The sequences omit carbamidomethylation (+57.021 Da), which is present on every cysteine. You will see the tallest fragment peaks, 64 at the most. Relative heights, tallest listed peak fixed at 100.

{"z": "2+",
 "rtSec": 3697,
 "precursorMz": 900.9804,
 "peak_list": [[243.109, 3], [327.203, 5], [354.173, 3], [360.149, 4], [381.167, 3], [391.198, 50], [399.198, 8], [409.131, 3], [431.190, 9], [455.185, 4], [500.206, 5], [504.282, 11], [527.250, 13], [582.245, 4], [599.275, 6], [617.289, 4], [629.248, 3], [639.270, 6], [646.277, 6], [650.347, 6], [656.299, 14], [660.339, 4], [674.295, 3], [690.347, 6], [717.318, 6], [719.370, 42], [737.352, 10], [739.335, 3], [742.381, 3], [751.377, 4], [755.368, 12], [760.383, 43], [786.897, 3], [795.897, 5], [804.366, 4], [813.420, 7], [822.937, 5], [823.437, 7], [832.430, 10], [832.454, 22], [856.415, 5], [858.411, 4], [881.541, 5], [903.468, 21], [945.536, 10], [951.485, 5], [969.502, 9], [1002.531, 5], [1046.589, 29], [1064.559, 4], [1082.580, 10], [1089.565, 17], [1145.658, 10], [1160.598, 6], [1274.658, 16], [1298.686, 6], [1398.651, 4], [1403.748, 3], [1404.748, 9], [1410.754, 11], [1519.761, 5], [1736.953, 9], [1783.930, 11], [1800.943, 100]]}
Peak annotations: {"391.198": "y3", "504.282": "y4", "719.370": "y6", "832.454": "y7", "945.536": "y8", "1046.589": "y9", "1145.658": "y10", "822.937": "y15 2+", "399.198": "b5", "527.250": "b6", "656.299": "b7", "755.368": "b8", "856.415": "b9", "969.502": "b10", "1082.580": "b11", "1410.754": "b14", "327.203": "y3-CH4SO", "881.541": "y8-CH4SO", "639.270": "b7-NH3", "737.352": "b8-H2O", "951.485": "b10-H2O", "1064.559": "b11-H2O", "1800.943": "precursor", "243.109": "int(GGQ)", "823.437": "y15 2+ iso1"}
Sequences that fit:
  GVGGQQEVTLISQIPM[+15.9949]K (confidence 99%)
Modifications: oxidation on M16 | Formula: C77H133N21O26S | Calculated mass: 1799.9451 Da | Share of listed intensity explained: 59% | Backbone bonds with an ion: 10 of 16 | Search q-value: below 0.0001 | Neutral mass: 1799.946 Da | Order not fixed by the main ion series: G1-V2, G3-Q5, S12-Q13, P15-K17

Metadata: The digestion used trypsin. For these measurements the instrument was timsTOF Pro.